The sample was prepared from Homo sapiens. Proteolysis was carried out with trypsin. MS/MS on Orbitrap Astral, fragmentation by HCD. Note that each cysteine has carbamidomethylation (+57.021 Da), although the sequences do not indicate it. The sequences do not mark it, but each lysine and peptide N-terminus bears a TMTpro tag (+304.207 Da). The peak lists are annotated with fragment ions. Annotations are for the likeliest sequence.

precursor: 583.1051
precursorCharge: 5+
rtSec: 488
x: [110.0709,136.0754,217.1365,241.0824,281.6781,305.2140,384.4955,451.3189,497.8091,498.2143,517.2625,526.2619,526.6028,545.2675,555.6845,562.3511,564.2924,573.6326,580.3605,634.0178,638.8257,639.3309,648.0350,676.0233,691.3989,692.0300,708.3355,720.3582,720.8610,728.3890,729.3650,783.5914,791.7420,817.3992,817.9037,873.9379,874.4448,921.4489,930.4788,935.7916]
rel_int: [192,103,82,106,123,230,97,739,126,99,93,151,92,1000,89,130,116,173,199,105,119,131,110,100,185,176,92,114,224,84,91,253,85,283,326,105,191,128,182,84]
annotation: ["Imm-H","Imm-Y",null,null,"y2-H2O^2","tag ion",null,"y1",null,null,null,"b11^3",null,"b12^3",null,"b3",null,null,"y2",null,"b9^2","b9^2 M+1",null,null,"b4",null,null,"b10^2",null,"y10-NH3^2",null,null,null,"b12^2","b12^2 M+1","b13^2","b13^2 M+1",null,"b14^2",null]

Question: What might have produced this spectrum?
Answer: SLGEVAYHDYHGILVDEEEK - 99%